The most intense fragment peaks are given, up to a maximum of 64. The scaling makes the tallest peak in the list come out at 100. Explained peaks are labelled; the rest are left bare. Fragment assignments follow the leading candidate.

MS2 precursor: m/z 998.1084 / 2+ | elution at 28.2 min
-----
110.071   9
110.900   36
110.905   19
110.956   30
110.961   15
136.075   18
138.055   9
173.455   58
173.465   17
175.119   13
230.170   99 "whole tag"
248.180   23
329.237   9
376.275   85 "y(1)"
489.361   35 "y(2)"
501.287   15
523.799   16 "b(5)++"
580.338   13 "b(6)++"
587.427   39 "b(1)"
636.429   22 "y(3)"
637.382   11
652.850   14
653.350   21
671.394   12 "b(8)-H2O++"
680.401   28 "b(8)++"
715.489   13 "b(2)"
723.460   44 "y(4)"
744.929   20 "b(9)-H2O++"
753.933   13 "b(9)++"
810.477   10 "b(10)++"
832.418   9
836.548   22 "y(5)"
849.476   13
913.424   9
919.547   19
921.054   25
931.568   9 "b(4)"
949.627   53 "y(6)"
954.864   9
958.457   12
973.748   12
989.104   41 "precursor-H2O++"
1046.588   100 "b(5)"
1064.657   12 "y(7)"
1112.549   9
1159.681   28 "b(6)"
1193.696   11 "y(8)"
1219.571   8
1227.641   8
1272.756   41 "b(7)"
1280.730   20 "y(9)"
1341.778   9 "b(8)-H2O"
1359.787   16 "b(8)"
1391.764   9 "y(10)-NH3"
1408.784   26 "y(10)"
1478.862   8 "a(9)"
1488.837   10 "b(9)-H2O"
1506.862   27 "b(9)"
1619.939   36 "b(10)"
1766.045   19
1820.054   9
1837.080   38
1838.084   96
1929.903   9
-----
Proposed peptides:
* (+229.16)-K(+229.16)QSEDIISFIK(+229.16), 99%
PTMs: a TMT 6/10/11-plex tag on the N-terminus, a TMT 6/10/11-plex tag on K1 and a TMT 6/10/11-plex tag on K11
Molecular formula: C83[13C]12H158N17[15N]3O25
Theoretical neutral mass: 1994.2021 Da
Backbone bonds with an ion: 10 of 10
Source protein: Dynein axonemal heavy chain 8 (DNAH8, Q96JB1)
Location: 874-884
Taxon: Homo sapiens
Stretches of unproven order: none

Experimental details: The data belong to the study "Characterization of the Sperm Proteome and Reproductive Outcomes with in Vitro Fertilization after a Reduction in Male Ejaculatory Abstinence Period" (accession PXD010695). The sample was obtained from Homo sapiens. The sample: material: sperm from semen; clinical group: normal. Protease for the digest: trypsin. These are HCD spectra acquired on Orbitrap Fusion.